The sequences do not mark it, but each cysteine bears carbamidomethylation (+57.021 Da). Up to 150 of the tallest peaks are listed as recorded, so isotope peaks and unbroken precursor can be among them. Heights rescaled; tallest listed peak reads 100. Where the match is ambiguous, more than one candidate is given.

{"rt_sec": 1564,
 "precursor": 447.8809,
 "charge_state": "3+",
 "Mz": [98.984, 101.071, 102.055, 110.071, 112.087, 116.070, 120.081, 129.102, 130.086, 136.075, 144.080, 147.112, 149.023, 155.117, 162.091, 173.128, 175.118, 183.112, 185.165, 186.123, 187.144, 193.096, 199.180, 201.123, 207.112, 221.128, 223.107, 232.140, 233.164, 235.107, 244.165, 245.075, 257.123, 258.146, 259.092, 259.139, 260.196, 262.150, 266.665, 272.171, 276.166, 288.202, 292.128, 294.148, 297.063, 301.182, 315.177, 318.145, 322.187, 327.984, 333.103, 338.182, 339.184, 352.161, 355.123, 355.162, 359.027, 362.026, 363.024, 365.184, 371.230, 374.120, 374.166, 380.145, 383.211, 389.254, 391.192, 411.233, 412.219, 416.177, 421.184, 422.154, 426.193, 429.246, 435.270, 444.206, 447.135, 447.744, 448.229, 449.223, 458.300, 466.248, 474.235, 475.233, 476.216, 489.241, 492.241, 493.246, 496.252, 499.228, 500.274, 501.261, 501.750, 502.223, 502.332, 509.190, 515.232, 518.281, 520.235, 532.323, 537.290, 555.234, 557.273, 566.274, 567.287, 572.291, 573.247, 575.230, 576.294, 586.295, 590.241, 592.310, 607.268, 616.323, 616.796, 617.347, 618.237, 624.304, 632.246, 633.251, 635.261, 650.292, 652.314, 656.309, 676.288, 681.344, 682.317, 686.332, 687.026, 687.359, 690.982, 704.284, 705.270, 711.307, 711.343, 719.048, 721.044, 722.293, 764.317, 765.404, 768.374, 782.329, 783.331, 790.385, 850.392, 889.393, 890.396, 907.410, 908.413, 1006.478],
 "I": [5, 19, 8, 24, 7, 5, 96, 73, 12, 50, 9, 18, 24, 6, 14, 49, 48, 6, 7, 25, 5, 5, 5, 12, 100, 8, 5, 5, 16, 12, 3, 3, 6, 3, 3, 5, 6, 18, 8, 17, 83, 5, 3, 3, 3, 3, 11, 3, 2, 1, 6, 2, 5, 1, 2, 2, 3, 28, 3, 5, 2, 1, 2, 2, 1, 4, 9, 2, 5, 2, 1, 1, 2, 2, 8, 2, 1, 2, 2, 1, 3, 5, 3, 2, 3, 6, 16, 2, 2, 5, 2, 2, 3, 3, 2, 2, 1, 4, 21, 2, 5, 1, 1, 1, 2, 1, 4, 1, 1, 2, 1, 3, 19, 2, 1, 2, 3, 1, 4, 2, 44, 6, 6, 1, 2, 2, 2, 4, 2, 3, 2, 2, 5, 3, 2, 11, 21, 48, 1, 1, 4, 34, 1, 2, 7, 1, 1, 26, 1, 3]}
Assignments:
  101.071 imm. Q
  102.055 imm. E
  129.102 y1-H2O
  130.086 y1-NH3
  136.075 imm. Y
  147.112 y1
  294.148 y2
  365.184 y3
  426.193 b4-H2O
  429.246 y4-CH4SO
  444.206 b4
  475.233 y4-H2O
  476.216 y4-NH3
  555.234 b5-H2O
  573.247 b5
  592.310 y5-CH4SO
  607.268 y10^2
  656.309 y5
  686.332 b6
Suggested sequence: KDAEELYQAM(ox)K
Confidence: 90%
Alternative assignments: n/a
Modified residues: oxidation on M10; Theoretical neutral mass: 1340.6282 Da; Matched intensity: 17%; Backbone bonds with an ion: 7 of 10; Organism: Schistosoma mansoni; Order not shown by the fragments: D2-E4, Y7-Q8

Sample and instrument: Taxonomy: Schistosoma mansoni. The proteins underwent trypsin digestion.